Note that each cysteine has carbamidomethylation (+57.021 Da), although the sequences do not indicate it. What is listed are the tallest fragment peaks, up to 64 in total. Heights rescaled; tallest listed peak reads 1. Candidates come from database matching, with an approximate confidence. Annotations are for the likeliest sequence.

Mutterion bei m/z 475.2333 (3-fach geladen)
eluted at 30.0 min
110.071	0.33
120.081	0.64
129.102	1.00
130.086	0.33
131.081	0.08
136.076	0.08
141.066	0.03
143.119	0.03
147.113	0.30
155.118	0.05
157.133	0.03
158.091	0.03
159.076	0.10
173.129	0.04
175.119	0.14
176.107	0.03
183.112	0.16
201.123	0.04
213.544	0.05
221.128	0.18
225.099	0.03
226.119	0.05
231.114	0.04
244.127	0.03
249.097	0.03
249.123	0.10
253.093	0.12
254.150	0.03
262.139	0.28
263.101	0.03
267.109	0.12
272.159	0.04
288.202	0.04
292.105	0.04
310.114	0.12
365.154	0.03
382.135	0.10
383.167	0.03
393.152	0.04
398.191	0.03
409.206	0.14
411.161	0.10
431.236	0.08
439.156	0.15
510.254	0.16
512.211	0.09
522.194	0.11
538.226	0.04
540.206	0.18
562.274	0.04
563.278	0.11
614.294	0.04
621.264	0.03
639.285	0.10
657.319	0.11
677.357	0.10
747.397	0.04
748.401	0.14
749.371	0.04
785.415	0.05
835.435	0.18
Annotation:
147.113 y1 +K
262.139 y2 +D
409.206 y3 +F
510.254 y4 +T
657.319 y5 +F
785.415 y6 +K
159.076 b2 +TG
411.161 b4 +DH
540.206 b5 +E
129.102 y1-H2O
130.086 y1-NH3
244.127 y2-H2O
141.066 b2-H2O
393.152 b4-H2O
522.194 b5-H2O
621.264 b6-H2O
131.081 a2
383.167 a4
512.211 a5
221.128 internal FT-CO
225.099 internal DH-CO
231.114 internal FT-H2O
249.097 internal HE-H2O
249.123 internal FT
253.093 internal DH
263.101 internal FD
267.109 internal HE
310.114 internal GDH
382.135 internal DHE
439.156 internal GDHE
110.071 imm H
120.081 imm F
Call: TGDHEVKFTFDK [99%]
Formula: C64H94N16O21
Calculated mass: 1422.6779 Da
Precursor error: +0.1 ppm
Backbone bonds with an ion: 9 of 11
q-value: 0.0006
Residues whose order the peaks leave open: T1-G2, D3-H4

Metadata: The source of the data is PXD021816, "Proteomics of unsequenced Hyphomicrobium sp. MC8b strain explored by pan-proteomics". The origin of the sample is Hyphomicrobium sp. MC8b. Sample conditions: strain: MC8b; material: cells; medium: mineral minimal medium; time: exponential phase; genome: PRJEB40967. Protein digestion was performed with trypsin. The peptides were measured on Q Exactive HF.